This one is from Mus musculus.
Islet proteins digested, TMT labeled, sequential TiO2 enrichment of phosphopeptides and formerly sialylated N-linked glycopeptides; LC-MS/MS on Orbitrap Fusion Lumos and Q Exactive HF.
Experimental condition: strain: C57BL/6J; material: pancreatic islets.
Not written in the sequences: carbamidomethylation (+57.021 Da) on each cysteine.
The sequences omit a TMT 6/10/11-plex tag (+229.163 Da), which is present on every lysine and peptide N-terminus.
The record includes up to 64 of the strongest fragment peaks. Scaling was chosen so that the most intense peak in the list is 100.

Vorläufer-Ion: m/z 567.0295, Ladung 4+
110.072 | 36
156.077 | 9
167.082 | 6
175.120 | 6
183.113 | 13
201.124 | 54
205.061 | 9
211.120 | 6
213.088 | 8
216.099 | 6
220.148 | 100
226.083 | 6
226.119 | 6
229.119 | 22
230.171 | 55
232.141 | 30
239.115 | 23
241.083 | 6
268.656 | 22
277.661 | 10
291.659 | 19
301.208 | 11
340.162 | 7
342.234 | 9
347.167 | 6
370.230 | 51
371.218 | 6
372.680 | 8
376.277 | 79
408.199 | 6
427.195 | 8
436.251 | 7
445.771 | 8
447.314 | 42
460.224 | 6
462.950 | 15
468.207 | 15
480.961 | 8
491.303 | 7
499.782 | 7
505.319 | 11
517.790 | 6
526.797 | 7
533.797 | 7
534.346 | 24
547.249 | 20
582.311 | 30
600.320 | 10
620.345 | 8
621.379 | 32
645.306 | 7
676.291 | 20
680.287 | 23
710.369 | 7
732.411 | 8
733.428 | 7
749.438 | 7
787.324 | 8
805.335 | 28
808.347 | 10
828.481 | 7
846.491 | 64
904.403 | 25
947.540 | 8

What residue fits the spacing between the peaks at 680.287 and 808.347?
A gap of 128.060 fits glutamine (Q), residue mass 128.059.

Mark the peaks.
376.277 [y1], 447.314 [y2], 534.346 [y3], 621.379 [y4], 749.438 [y5], 846.491 [y6], 947.540 [y7], 301.208 [b1], 468.207 [b2], 680.287 [b4], 808.347 [b5], 732.411 [y5-NH3], 828.481 [y6-H2O], 533.797 [y8-H2O²⁺], 370.230 [b2-H3PO4], 547.249 [b3-H2O], 582.311 [b4-H3PO4], 710.369 [b5-H3PO4], 211.120 [internal TH-CO], 213.088 [internal PD], 216.099 [internal QS], 226.119 [internal PQ], 239.115 [internal TH], 340.162 [internal THT], 427.195 [internal STHT], 110.072 [imm(H)], 230.171 [intact tag]

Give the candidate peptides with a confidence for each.
AS(ph)PDQNASTHTPQSSAK
Match confidence: 99%

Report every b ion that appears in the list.
b1, b2, b4 and b5.

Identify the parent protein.
Clathrin interactor 1 (Clint1, Q99KN9), residues 306 to 322.

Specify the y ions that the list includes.
y1, y2, y3, y4, y5, y6 and y7.